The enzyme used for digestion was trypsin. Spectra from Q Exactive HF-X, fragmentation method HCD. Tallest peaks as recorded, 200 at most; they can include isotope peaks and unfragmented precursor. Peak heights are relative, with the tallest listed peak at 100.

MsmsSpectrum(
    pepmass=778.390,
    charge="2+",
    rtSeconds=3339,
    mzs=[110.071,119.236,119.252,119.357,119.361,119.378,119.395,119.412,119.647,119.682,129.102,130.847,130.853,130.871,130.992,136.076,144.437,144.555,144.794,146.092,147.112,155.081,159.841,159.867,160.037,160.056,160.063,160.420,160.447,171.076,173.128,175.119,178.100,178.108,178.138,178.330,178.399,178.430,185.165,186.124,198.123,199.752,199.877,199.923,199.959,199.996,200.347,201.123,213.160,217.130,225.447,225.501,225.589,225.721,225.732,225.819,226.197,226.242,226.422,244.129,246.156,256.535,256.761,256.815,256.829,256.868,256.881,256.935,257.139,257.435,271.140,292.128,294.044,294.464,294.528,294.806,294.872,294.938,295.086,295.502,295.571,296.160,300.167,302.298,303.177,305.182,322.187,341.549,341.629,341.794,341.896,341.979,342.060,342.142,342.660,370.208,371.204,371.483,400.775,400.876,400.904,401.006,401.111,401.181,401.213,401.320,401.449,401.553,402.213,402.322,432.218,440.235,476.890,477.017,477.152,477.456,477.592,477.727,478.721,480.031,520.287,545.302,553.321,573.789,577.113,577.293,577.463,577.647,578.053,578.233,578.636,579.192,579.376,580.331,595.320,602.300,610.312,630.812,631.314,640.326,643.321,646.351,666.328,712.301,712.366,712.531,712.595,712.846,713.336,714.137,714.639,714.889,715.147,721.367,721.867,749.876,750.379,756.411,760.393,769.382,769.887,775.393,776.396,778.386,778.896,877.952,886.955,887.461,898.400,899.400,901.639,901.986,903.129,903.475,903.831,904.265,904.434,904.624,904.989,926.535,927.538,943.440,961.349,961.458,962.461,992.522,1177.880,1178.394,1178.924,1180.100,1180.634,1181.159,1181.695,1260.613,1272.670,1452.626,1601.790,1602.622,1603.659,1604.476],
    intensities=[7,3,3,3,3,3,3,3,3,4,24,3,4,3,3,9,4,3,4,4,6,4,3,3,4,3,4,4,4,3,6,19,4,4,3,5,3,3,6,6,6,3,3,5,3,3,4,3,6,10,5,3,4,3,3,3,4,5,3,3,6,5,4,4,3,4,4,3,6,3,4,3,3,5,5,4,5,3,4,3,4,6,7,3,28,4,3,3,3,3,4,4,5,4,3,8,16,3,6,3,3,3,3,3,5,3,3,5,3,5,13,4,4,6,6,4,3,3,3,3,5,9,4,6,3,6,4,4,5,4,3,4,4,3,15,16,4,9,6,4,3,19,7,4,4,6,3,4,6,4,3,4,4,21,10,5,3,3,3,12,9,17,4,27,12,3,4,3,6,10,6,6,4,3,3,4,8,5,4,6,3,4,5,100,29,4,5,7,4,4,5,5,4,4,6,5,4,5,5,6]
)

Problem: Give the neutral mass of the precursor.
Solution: 1554.765 Da, where the mass equals 2 times (m/z − 1.00728).

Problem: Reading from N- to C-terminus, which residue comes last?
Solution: Arginine [R].

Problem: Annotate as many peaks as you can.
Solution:
175.119,y1
246.156,y2
303.177,y3
432.218,y4
545.302,y5
646.351,y6
775.393,y7
904.434,y8
961.458,y9
602.300,y10++
1260.613,y11
630.812,y11++
666.328,y12++
296.160,b3
595.320,b5
943.440,y9-H2O
769.382,precursor-H2O++
778.386,precursor++
371.204,int(AGK[+114.0429])
631.314,y11++ 13C
769.887,precursor-H2O++ 13C
776.396,y7 13C
962.461,y9 13C

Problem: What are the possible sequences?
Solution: [-17.0265]-QLAGK[+114.0429]GEETLEGAR, secure

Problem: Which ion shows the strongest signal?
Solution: The ion observed at m/z 961.458 is y9. It represents the last 9 residues (GEETLEGAR), charge 1+.

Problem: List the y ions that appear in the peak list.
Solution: y1, y2, y3, y4, y5, y6, y7, y8, y9, y10, y11 and y12.

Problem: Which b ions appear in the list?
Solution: b3 and b5.